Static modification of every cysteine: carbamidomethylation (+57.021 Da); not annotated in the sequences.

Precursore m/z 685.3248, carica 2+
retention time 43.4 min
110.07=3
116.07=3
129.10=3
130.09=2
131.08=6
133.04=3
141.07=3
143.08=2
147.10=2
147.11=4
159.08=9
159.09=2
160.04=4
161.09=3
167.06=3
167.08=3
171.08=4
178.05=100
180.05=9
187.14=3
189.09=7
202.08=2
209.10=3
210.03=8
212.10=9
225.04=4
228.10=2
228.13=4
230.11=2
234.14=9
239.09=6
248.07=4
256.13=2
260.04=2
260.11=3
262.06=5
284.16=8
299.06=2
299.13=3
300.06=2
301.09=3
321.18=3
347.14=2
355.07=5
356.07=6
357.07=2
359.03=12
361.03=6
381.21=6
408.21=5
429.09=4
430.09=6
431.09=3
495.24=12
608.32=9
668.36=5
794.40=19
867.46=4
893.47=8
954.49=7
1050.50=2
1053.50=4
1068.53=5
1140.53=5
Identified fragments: 147.11 (y1), 234.14 (y2), 321.18 (y3), 408.21 (y4), 495.24 (y5), 608.32 (y6), 794.40 (y7), 893.47 (y8), 1053.50 (y9), 1140.53 (y10), 159.08 (b2), 230.11 (b3), 129.10 (y1-H2O), 130.09 (y1-NH3), 141.07 (b2-H2O), 212.10 (b3-H2O), 299.13 (b4-H2O), 131.08 (a2), 347.14 (internal SCV), 133.04 (immonium C(cam)), 159.09 (immonium W)
Proposed sequence: ASASCVWLSSSSK
Est. probability: 99%
PTMs: only the fixed ones; Chemical formula: C57H92N16O21S; Theoretical neutral mass: 1368.6344 Da; Cleavages seen: 11 of 12; Protein match: Uncharacterized protein (CHLRE_16g680250v5, A0A2K3CV38); Position in protein: 101-113
Apparently also in the isolation window: STLNSAQSTVFSK (2+, m/z 685.35): 189.09 (b2), 381.21 (y3), 668.36 (y6), 867.46 (y8), 954.49 (y9), 1068.53 (y10)

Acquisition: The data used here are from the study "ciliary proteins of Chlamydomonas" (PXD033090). organism=Chlamydomonas reinhardtii. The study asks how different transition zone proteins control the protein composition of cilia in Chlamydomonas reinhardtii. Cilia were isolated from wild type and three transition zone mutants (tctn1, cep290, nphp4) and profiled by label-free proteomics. Experimental condition: strain: 21gr (CC-1690, mt+); genotype: wild type; material: cilia. Proteins were subjected to digestion with trypsin. Acquisition: HCD on Q Exactive HF.